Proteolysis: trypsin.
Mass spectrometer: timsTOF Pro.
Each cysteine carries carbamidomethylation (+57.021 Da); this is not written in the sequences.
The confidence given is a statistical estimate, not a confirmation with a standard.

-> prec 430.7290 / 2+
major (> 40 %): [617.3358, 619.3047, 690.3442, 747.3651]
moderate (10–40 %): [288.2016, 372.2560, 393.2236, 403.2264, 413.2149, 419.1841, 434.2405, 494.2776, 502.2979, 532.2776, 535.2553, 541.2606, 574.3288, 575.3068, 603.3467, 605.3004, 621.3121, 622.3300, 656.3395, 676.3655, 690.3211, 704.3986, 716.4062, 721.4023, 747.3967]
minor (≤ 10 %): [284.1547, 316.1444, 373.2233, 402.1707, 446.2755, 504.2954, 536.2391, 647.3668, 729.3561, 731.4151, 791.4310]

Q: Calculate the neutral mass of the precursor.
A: Multiplying (m/z − 1.00728) by 2 gives a neutral mass of 859.443 Da.

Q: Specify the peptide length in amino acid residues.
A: It has 8 residues.

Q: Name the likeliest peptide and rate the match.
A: LGASIDER
Match confidence: very high, 99%
Competing matches: -

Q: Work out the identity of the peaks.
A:
y3 419.1841
y4 532.2776
y5 619.3047
y6 690.3442
y7-H2O 729.3561
y7 747.3651

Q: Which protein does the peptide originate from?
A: 5'-AMP-activated protein kinase subunit beta (amk2, P78789), residues 182 to 189.